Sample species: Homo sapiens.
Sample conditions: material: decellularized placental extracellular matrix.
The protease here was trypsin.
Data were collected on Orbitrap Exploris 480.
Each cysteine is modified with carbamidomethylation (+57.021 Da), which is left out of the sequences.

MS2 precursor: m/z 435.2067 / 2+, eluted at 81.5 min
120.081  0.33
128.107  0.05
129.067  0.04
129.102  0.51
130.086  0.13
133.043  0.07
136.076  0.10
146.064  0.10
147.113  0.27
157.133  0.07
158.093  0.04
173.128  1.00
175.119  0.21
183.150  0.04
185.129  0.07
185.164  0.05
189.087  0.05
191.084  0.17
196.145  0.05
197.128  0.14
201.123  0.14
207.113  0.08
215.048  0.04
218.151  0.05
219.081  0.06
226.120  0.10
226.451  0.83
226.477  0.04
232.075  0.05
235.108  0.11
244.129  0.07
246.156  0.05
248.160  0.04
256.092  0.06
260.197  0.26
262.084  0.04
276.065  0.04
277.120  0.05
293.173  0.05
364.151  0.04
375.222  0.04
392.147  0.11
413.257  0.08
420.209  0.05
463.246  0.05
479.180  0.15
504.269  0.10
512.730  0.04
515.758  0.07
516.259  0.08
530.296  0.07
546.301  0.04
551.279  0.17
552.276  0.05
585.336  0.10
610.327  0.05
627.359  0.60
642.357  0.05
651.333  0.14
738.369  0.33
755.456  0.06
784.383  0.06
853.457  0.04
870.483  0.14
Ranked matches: {"MSFEDIK": "99%"}
Bonds covered: 6 of 6
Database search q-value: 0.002
Taxon: Homo sapiens
Order taken from the database: none
Identified fragments: 147.113 y1 | 260.197 y2 | 375.222 y3 | 504.269 y4 | 651.333 y5 | 738.369 y6 | 219.081 b2 | 129.102 y1-H2O | 130.086 y1-NH3 | 191.084 a2 | 364.151 SFE internal | 392.147 FED internal | 479.180 SFED internal | 120.081 imm F